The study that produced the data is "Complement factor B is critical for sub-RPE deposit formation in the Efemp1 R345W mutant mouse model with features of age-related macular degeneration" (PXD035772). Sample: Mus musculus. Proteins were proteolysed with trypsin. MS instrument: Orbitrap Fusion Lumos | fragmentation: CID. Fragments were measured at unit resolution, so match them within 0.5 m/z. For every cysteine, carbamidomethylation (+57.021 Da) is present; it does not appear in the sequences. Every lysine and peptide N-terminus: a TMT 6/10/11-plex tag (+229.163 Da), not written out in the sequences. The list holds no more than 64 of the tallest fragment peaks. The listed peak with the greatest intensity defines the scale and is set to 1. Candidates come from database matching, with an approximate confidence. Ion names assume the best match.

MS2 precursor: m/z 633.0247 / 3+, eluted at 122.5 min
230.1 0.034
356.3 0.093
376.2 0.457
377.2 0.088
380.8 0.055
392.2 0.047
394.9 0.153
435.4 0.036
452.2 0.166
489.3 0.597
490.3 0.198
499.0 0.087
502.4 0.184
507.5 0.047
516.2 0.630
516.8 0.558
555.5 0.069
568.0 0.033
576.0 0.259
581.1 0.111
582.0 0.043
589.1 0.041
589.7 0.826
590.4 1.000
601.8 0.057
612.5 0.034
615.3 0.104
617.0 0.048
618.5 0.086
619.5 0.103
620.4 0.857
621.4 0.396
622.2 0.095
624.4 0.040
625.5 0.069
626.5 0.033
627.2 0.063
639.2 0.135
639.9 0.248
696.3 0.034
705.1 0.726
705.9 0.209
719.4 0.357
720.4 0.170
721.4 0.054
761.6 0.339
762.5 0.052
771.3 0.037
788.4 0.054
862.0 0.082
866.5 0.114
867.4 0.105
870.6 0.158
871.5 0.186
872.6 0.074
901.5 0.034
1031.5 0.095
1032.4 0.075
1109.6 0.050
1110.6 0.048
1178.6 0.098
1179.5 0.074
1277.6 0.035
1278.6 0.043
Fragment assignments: 376.2 [y1+ +K]; 489.3 [y2+ +L]; 620.4 [y3+ +M]; 719.4 [y4+ +V]; 866.5 [y5+ +F]; 1109.6 [y7+ +NE]; 555.5 [y7++]; 788.4 [b5+]; 394.9 [b5++]; 452.2 [b6++ +N]; 1031.5 [b7+ +E]; 516.2 [b7++]; 1178.6 [b8+ +F]; 589.7 [b8++]; 1277.6 [b9+ +V]; 639.2 [b9++]; 705.1 [b10++ +M]; 761.6 [b11++ +L]; 377.2 [y1+ 13C]; 490.3 [y2+ 13C]; 621.4 [y3+ 13C]; 720.4 [y4+ 13C]; 1032.4 [b7+ 13C]; 1179.5 [b8+ 13C]
Possible identities: {"RTTAENEFVMLK": "99%"}
Modifications: only the fixed ones | Theoretical neutral mass: 1896.0545 Da | Bonds covered: 7 of 11 | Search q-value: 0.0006 | Observed mass: 1896.052 Da | Order not shown by the fragments: R1-E5